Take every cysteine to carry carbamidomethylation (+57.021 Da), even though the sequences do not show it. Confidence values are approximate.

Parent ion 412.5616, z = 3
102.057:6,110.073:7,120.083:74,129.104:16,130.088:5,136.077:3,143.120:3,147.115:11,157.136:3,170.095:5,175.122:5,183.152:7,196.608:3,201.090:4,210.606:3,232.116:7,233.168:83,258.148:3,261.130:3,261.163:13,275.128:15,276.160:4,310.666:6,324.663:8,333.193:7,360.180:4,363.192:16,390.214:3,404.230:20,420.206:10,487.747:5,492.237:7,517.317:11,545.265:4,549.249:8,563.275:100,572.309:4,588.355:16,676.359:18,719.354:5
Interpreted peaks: 404.230 -> y4; 588.355 -> y6; 275.128 -> b5(2+); 517.317 -> y5; 420.206 -> b4; 549.249 -> b5; 324.663 -> b6(2+); 333.193 -> y3; 110.073 -> Imm-H; 102.057 -> Imm-E; 719.354 -> b7; 175.122 -> y1; 360.180 -> b7(2+); 210.606 -> b4(2+)
Interpretation: KN[Ammonia-loss]GHEVAIATGR
Conf.: 70%

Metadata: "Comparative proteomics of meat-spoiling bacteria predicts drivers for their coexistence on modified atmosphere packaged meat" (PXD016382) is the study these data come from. Recorded for this sample: material: bacterial cells; medium: meat simulation medium; time: exponential growth phase. Protein digestion was performed with trypsin. Mass spectrometer Q Exactive HF-X, fragmentation HCD.